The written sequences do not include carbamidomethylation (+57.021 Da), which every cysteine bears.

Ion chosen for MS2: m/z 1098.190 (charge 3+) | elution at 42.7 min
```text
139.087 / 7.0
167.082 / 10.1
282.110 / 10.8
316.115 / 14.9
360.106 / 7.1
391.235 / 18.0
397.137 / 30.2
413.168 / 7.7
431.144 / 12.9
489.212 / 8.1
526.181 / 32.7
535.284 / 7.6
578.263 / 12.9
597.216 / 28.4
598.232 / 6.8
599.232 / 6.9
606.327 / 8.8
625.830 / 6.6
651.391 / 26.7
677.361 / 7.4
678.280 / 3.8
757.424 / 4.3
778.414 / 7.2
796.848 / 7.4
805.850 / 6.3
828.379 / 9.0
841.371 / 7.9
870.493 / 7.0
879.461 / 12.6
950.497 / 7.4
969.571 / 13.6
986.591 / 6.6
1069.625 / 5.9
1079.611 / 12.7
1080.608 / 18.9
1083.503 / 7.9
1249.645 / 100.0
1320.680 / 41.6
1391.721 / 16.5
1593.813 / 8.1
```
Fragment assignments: 535.284 y5, 606.327 y6, 677.361 y7, 778.414 y8, 879.461 y9, 950.497 y10, 1249.645 y13, 1320.680 y14, 1391.721 y15, 1593.813 y17, 599.232 b6, 678.280 b7-H2O, 316.115 int DEA, 360.106 int DDE, 413.168 int DEAP, 431.144 int ADDE
Match: PADDEAPDAETTAAATTATTAAPTTATTAASTTAR [probable]
Formula: C133H218N38O59; Bonds covered: 11 of 34; From protein: Mucin-like protein 1 (MUCL1, Q96DR8); Position in protein: 36-70; Taxon: Homo sapiens

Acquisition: The sample comes from Homo sapiens. Note that fragmentation was by HCD.